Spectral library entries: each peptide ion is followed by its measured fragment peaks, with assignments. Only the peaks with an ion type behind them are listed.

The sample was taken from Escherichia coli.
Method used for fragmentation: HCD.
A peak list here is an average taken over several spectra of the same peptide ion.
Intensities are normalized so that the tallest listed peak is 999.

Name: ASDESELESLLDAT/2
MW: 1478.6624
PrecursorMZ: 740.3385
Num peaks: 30
102.055 276 y1-H2O
120.066 999 y1
159.076 699 b2
173.092 652 y2-H2O
173.128 286 internal SL-CO
187.071 544 internal DA
191.102 619 y2
201.123 554 internal SL
203.066 171 internal SD
229.118 547 internal LD
245.077 485 internal DE
256.093 407 b3-H2O
274.103 318 b3
288.119 909 y3-H2O
300.155 332 internal LDA
342.202 233 internal LLD
385.136 167 b4-H2O
401.203 355 y4-H2O
403.146 306 b4
429.235 341 internal SLLD
472.166 189 b5-H2O
601.211 298 b6-H2O
601.319 216 y6-H2O
619.222 261 b6
714.294 225 b7-H2O
732.304 301 b7
861.346 226 b8
930.366 417 b9-H2O
948.374 244 b9
1043.454 222 b10-H2O
Estimated probability: 0.99

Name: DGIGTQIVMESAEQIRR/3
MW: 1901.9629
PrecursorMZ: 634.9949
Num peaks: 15
173.056 89 b2
175.119 302 y1
258.145 168 a3
269.125 145 internal GTQ-H2O
286.139 121 b3
287.134 110 internal GTQ
421.234 108 y7-H2O 2+
560.283 122 y9 2+
609.817 222 y10 2+
666.360 180 y11 2+
730.387 178 y12 2+
780.912 138 y13 2+
800.419 133 y14-H2O 2+
809.423 999 y14 2+
1102.531 122 y9-NH3
Estimated probability: 0.99

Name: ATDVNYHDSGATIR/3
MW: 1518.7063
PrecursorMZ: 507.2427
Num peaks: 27
110.072 595 H immonium
136.076 486 Y immonium
145.098 738 a2
155.082 229 b2-H2O
173.092 401 b2
175.119 516 y1
187.108 422 internal DV-CO
214.119 134 internal VN
215.103 237 internal DV
217.082 179 internal TD
253.094 120 internal HD
270.109 173 b3-H2O
301.130 121 internal YH
329.146 307 internal DVN
428.718 705 y8 2+
510.250 257 y9 2+
517.310 164 y5
558.759 112 y10-NH3 2+
567.271 391 y10 2+
604.342 659 y6
616.805 309 y11 2+
674.319 438 y12 2+
719.369 999 y7
724.842 124 y13 2+
856.428 803 y8
1019.491 244 y9
1133.536 153 y10
Estimated probability: 0.99

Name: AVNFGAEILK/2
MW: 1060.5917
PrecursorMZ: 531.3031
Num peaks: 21
171.113 686 b2
186.124 38 internal VN-CO
201.088 24 internal AE
205.097 135 internal FG
214.118 116 internal VN
234.124 408 internal NF-CO
258.108 133 internal GAE
260.197 225 y2
262.118 144 internal NF
276.135 22 internal FGA
285.156 342 b3
371.190 137 internal GAEI
373.281 165 y3
390.183 72 internal NFGA
405.176 68 internal FGAE
502.323 101 y4
573.359 133 y5
630.381 885 y6
777.450 474 y7
874.466 288 y8-NH3
891.494 999 y8
Estimated probability: 0.99